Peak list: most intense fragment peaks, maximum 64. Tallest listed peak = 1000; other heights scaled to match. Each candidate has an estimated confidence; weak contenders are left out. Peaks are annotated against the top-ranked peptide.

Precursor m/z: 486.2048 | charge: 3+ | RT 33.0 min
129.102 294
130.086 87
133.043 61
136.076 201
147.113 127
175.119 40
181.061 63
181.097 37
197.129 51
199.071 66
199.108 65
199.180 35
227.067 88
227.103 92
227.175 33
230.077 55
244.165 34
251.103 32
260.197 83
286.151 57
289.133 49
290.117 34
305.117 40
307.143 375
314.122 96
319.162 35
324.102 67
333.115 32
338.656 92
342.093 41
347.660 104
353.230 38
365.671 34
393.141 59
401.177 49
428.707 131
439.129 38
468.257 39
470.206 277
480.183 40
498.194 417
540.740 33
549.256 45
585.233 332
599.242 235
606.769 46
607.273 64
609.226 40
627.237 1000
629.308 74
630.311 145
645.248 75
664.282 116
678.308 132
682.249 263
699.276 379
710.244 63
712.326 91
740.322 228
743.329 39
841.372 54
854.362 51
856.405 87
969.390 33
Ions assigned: {"y1": 147.113, "y2": 307.143, "y3": 470.206, "y4": 585.233, "y5": 699.276, "y8++": 549.256, "y9++": 606.769, "y10++": 664.282, "b5": 645.248, "y1-H2O": 129.102, "y1-NH3": 130.086, "y2-H2O": 289.133, "y2-NH3": 290.117, "y5-NH3": 682.249, "y8-NH3++": 540.740, "b2-H2O": 227.067, "b3-H2O": 342.093, "b4-H2O": 498.194, "b5-H2O": 627.237, "b5-H2O++": 314.122, "b6-H2O": 740.322, "b7-H2O": 854.362, "b8-H2O": 969.390, "int ND": 230.077, "int RE": 286.151, "int YC(+57.02)": 324.102, "int NDY": 393.141, "int DRE": 401.177, "int DYC(+57.02)": 439.129, "Imm-C(cam)": 133.043, "Imm-Y": 136.076, "y9++ 13C": 607.273}
First choice: EDDRELNDYC(+57.02)K, firm
Modified residues: carbamidomethylation on C10
Chemical formula: C58H89N17O25S
Calculated mass: 1455.5936 Da
Precursor error: -0.7 ppm
Bonds covered: 9 of 10
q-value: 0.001
Observed mass: 1455.593 Da

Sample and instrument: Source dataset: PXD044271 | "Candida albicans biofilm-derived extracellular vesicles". The sample material stems from Candida albicans. Experimental condition: strain: SC5314; material: biofilm-derived extracellular vesicles; medium: RPMI 1640 with HEPES; time: 48 h biofilm growth. Digested with trypsin. MS/MS acquired on Q Exactive HF.